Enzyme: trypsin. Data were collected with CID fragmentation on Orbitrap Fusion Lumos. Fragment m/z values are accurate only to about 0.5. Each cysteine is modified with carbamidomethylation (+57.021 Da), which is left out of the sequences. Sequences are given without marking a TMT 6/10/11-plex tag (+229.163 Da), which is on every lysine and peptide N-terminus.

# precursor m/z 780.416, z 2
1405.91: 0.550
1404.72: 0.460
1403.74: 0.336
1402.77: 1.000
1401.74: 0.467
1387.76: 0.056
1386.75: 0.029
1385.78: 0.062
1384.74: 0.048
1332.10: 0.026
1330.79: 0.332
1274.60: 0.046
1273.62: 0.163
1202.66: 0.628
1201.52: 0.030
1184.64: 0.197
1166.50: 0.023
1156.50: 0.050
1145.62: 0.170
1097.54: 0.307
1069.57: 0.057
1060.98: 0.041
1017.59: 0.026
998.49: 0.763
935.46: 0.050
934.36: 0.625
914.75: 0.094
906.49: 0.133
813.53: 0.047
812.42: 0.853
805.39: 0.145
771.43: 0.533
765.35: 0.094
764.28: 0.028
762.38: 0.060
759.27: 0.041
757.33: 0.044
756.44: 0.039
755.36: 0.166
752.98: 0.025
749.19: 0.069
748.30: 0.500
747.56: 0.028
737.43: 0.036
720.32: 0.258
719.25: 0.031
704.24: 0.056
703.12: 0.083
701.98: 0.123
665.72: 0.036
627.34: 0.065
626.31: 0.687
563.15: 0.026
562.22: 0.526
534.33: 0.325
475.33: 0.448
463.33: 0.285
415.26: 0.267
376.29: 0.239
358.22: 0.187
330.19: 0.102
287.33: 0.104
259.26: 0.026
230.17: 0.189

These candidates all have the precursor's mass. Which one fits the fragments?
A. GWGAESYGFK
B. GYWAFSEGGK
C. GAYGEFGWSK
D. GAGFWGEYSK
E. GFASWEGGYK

Answer: D
Matched b and y ions stand at 5 for A, 4 for B, 8 for C, 18 for D and 4 for E.

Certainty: confident
Fragment ions: 259.26 (a_1); 287.33 (b_1); 330.19 (a_2); 358.22 (b_2); 376.29 (y_1); 415.26 (b_3); 463.33 (y_2); 534.33 (a_4); 562.22 (b_4); 563.15 (b_4 iso1); 626.31 (y_3); 627.34 (y_3 iso1); 720.32 (a_5); 737.43 (y_4-18); 748.30 (b_5); 749.19 (b_5 iso1); 755.36 (y_4); 756.44 (y_4 iso1); 771.43 (prec-18^2); 805.39 (b_6); 812.42 (y_5); 813.53 (y_5 iso1); 906.49 (a_7); 934.36 (b_7); 935.46 (b_7 iso1); 998.49 (y_6); 1069.57 (a_8); 1097.54 (b_8); 1145.62 (y_7); 1156.50 (a_9); 1166.50 (b_9-18); 1184.64 (b_9 or y_8-18); 1202.66 (y_8); 1273.62 (y_9); 1274.60 (y_9 iso1)